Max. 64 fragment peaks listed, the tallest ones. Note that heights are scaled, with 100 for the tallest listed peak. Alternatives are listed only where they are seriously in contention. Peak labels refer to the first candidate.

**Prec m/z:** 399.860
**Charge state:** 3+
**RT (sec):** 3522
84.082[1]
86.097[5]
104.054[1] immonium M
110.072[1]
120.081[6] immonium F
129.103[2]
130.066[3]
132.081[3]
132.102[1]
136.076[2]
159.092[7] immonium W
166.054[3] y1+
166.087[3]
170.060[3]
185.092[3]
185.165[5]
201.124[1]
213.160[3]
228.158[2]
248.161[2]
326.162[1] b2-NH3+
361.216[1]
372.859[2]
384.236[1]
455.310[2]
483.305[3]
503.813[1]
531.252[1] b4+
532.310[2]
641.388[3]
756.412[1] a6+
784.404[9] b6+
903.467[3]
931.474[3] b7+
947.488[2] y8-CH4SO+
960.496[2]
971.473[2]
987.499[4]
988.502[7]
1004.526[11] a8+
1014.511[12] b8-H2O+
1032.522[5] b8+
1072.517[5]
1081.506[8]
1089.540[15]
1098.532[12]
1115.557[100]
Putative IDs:
  WRMGPRFTM(ox) (confidence 99%)
PTMs: oxidation on M9 | Elemental formula: C53H80N16O12S2 | Backbone bonds with an ion: 4 of 8 | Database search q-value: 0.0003 | Protein's organism: Homo sapiens | Observed mass: 1196.558 Da

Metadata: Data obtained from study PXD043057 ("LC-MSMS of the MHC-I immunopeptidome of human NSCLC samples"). Sample species: Homo sapiens. Conditions of this sample: material: lung tumor tissue; clinical group: non-small cell lung carcinoma; extract: MHC class I immunoprecipitation (W6/32), eluted peptides. Was there a digestion step? No, the peptides were measured without protease treatment. Mass spectrometer: orbitrap.